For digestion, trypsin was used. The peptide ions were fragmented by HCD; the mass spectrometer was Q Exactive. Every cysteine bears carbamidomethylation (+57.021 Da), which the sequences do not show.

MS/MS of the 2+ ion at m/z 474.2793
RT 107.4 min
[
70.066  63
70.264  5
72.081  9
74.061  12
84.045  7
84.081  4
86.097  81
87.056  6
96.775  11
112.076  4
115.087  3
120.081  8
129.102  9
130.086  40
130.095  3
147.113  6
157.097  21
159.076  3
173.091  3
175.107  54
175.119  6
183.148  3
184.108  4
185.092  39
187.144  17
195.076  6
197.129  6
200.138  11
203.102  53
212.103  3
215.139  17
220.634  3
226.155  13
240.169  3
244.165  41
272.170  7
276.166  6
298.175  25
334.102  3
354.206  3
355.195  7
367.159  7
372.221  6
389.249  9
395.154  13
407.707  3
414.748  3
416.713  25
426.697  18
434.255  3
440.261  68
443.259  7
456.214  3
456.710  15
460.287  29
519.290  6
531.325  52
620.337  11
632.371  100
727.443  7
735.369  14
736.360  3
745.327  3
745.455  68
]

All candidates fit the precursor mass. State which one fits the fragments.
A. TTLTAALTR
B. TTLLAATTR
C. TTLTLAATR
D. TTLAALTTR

A, which is TTLTAALTR.

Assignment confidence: 99%
Labelled peaks:
- 74.061: a1
- 86.097: immonium L/I
- 173.091: internal TA
- 175.107: a2
- 175.119: y1
- 185.092: b2-H2O
- 187.144: internal TL-CO
- 197.129: internal TL-H2O
- 203.102: b2
- 215.139: internal TL
- 276.166: y2
- 298.175: b3-H2O
- 372.221: y3-NH3
- 389.249: y3
- 414.748: y8-H2O++
- 443.259: y4-NH3
- 460.287: y4
- 531.325: y5
- 632.371: y6
- 727.443: y7-H2O
- 745.455: y7